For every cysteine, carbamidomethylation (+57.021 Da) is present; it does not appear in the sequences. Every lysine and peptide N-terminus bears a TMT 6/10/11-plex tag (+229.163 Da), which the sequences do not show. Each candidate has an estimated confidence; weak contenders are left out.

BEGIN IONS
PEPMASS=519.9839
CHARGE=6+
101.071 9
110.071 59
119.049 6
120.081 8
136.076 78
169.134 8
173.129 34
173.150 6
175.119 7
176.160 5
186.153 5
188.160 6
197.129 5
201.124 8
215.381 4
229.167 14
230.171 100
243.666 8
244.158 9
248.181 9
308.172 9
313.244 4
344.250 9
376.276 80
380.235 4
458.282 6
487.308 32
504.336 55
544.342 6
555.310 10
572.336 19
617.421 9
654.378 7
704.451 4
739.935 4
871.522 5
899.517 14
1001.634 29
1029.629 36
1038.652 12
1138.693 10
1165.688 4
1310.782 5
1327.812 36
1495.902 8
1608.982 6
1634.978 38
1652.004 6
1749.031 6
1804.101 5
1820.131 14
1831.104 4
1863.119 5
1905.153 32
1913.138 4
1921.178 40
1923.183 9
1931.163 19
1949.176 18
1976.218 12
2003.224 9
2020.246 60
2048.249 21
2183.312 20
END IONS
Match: RGEVVEAKPARPVTVYSISLQK
Confidence in the match: high, 99%
Other contenders: none found
Theoretical neutral mass: 3113.8533 Da; Precursor error: +2.1 ppm; Explained intensity: 66%; Protein's organism: Homo sapiens; Precursor neutral mass: 3113.860 Da
Fragment annotation:
- whole tag, 230.171
- y1, 376.276
- immonium Y, 136.076
- a15, 2020.246
- y2, 504.336
- a14, 1921.178
- b11-NH3, 1634.978
- b8, 1327.812
- int. VT-CO, 173.129
- y2-NH3, 487.308
- b15, 2048.249
- b3, 572.336
- b14-H2O, 1931.163
- b14, 1949.176
- b6, 899.517
- b3-NH3, 555.310
- y3, 617.421
- y2-NH3²⁺, 244.158
- immonium Q, 101.071
- int. PV-CO, 169.134
- b10, 1495.902
- int. VT, 201.124
- b4-NH3, 654.378
- a3, 544.342
- b11, 1652.004
- a6, 871.522
- b8-NH3, 1310.782
- int. PV, 197.129
- y4, 704.451
- b10-NH3²⁺, 739.935
- b13-NH3, 1831.104

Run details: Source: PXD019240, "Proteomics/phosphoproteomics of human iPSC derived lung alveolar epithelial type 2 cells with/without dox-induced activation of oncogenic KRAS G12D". Taxon: Homo sapiens. Sample conditions: strain: iPSC line with NKX2-1 GFP and SFTPC tdTomato reporters; material: iPSC-derived alveolar epithelial type 2 cells; genotype: doxycycline-inducible KRAS G12D in AAVS1; extract: whole proteome; tmt mix: doxycycline vs vehicle. Proteins were proteolysed with trypsin. The measurements were made on Q Exactive HF-X. Processing: isotope clusters collapsed and converted to charge 1; other peaks left as measured.